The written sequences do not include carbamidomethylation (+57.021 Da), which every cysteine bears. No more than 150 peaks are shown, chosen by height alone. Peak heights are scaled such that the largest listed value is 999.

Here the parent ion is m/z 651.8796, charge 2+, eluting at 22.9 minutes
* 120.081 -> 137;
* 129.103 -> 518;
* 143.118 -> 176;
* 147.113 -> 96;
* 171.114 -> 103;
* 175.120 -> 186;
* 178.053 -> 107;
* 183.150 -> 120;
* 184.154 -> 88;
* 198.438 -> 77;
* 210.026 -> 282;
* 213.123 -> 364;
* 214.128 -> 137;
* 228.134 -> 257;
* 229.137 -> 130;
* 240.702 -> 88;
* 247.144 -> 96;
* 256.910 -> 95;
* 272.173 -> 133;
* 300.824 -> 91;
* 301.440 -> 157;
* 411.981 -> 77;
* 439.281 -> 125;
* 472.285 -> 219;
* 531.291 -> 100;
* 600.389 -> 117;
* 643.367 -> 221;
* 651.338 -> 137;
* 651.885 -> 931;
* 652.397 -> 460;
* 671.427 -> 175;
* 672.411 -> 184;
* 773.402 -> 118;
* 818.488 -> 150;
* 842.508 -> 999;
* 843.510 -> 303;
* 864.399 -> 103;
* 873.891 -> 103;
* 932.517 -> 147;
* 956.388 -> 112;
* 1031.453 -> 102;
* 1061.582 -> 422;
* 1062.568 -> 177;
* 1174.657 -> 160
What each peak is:
y1: 175.120
y2: 272.173
y5: 600.389
y6: 671.427
y7: 818.488
y8: 932.517
y9: 1061.582
y9(2+): 531.291
y10: 1174.657
b7-NH3: 773.402
precursor-NH3(2+): 643.367
precursor(2+): 651.885
imm. F: 120.081
Putative peptide: KIENFASLKPR, probability 99%
Formula: C59H99N17O16
Error: -0.7 ppm
Share of listed intensity explained: 33%
Observed mass: 1301.745 Da
Order taken from the database: S7-K9

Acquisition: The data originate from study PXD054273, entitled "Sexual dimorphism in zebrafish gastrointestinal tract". Taxon: Danio rerio. Digestion enzyme: trypsin. The peptide ions were fragmented by HCD; the mass spectrometer was Q Exactive HF.